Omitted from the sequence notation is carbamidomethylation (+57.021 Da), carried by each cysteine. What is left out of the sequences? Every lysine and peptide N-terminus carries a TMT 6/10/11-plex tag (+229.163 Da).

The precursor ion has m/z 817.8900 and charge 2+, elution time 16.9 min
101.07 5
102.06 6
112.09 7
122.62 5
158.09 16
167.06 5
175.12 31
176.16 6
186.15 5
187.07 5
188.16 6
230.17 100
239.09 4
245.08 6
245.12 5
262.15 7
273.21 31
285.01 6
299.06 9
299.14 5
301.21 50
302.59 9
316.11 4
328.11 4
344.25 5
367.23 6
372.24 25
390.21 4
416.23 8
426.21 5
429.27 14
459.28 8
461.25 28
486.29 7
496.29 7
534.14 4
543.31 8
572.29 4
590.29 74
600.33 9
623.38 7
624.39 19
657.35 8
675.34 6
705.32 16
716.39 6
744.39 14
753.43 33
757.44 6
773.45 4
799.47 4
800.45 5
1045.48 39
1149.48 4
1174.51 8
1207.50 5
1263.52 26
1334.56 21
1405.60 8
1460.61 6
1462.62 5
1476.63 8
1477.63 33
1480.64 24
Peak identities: 175.12 is y1 +R, 262.15 is y2 +S, 390.21 is y3 +Q, 461.25 is y4 +A, 590.29 is y5 +E, 705.32 is y6 +D, 1149.48 is y12, 1263.52 is y14 +GG, 1334.56 is y15 +A, 301.21 is b1 +A, 372.24 is b2 +A, 429.27 is b3 +G, 486.29 is b4 +G, 543.31 is b5 +G, 600.33 is b6 +G, 657.35 is b7 +G, 744.39 is b8 +S, 1045.48 is b11 +GED, 1174.51 is b12 +E, 158.09 is y1-NH3, 245.12 is y2-NH3, 273.21 is a1, 344.25 is a2, 716.39 is a8, 187.07 is internal GE, 245.08 is internal ED, 316.11 is internal DEA, 101.07 is Q immonium, 102.06 is E immonium, 112.09 is R-NH3 immonium, 230.17 is intact tag
Interpretation: AAGGGGGSGEDEAQSR
Estimated confidence: 90%
Elemental formula: C60[13C]4H104N21[15N]O28
Calculated monoisotopic mass: 1633.7495 Da
Explained intensity: 68%
Bond coverage: 14 of 15
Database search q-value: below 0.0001
Taxon: Mus musculus
Precursor neutral mass: 1633.765 Da
Stretches of unproven order: G9-E10

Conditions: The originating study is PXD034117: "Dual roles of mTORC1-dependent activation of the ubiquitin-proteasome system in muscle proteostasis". The sample material stems from Mus musculus. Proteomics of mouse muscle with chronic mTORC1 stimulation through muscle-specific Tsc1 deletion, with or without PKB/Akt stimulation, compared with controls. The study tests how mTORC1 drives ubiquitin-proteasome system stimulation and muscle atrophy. Sample conditions: material: skeletal muscle. Enzyme: trypsin. Instrument for these spectra: Q Exactive HF.